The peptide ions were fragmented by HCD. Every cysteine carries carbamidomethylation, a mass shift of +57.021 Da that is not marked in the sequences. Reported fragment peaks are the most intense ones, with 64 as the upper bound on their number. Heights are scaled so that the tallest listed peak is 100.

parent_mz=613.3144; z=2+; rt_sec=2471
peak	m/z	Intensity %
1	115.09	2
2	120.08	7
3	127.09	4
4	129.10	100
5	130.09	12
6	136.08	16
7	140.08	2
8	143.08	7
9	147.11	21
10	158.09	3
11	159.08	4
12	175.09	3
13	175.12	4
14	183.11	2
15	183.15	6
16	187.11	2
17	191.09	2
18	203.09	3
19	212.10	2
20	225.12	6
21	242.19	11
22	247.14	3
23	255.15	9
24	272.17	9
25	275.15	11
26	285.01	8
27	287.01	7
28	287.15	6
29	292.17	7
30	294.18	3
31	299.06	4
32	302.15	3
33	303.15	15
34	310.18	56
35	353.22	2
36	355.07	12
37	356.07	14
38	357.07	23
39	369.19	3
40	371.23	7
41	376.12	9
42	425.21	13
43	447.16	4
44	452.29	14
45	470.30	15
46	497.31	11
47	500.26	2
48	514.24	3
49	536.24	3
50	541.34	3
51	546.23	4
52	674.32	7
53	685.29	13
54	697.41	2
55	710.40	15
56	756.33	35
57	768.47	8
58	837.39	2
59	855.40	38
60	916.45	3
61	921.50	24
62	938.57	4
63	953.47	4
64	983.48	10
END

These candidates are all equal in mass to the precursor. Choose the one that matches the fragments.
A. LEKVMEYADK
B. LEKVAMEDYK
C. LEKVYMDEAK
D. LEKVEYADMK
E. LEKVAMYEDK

Choose B, LEKVAMEDYK. b and y ions with a match: 6 for A, 11 for B, 6 for C, 6 for D and 8 for E.

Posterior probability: 98%
Assignments: 129.10 [y1-H2O], 130.09 [y1-NH3], 136.08 [immonium Y], 147.11 [y1], 175.09 [int. AM-CO], 203.09 [int. AM], 225.12 [b2-H2O], 292.17 [y2-H2O], 310.18 [y2], 353.22 [b3-H2O], 371.23 [b3], 376.12 [int. MED], 425.21 [y3], 447.16 [int. AMED], 452.29 [b4-H2O], 470.30 [b4], 536.24 [y4-H2O], 541.34 [b5], 685.29 [y5], 756.33 [y6], 837.39 [y7-H2O], 855.40 [y7], 916.45 [b8], 983.48 [y8]